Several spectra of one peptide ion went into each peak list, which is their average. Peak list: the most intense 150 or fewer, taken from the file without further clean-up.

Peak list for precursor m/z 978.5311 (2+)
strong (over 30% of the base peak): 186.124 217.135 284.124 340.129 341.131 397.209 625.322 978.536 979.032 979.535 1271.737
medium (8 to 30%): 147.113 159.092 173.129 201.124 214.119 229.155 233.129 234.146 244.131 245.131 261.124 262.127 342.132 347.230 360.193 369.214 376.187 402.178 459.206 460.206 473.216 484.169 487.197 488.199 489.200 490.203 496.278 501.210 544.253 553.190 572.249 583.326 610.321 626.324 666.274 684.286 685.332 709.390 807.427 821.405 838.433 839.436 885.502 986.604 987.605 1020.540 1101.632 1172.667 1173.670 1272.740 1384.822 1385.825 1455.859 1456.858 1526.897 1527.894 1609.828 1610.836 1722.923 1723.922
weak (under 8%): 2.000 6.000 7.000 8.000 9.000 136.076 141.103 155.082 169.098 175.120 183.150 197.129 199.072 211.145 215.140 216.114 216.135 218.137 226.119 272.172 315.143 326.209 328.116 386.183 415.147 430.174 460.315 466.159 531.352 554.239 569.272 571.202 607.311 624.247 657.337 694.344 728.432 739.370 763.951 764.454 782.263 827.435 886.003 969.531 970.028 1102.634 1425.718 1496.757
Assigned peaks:
- 147.11: y1 +K
- 234.15: y2 +S
- 347.23: y3 +L
- 460.32: y4 +L
- 531.35: y5 +A
- 986.60: y9
- 1101.63: y10 +D
- 1172.67: y11 +A
- 1271.74: y12 +V
- 1384.82: y13 +I
- 1455.86: y14 +A
- 728.43: y14^2
- 1526.90: y15 +A
- 763.95: y15^2
- 885.50: y17^2 +GW
- 430.17: b4
- 501.21: b5 +A
- 572.25: b6 +A
- 685.33: b7 +I
- 1425.72: b14
- 1496.76: b15 +A
- 1609.83: b16 +L
- 1722.92: b17 +L
- 216.14: y2-18
- 554.24: b6-18
- 402.18: a4
- 473.22: a5
- 544.25: a6
- 657.34: a7
- 969.53: prec-18^2
- 978.54: prec^2
- 315.14: int. GWA
- 386.18: int. GWAA
- 159.09: imm(W)
- 764.45: y15^2 M+1
- 886.00: y17^2 M+1
- 970.03: prec-18^2 M+1
- 979.03: prec^2 M+1
- 979.54: prec^2 M+2
- 987.61: y9 M+1
- 1102.63: y10 M+1
- 1173.67: y11 M+1
- 1272.74: y12 M+1
- 1385.83: y13 M+1
- 1456.86: y14 M+1
- 1527.89: y15 M+1
- 1610.84: b16 M+1
- 1723.92: b17 M+1
Proposed sequence: GEGWAAIVADLRGEALLSK (0.99)
PTMs: none
Bond coverage: 13 of 18
From protein: Ancillary SecYEG translocon subunit (yfgM, P76576)
Residues: 153-171
Protein's organism: Escherichia coli
Order not fixed by the main ion series: G1-E2, G3-W4, L11-E14

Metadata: The sample was sourced from Escherichia coli. Fragmentation type: HCD.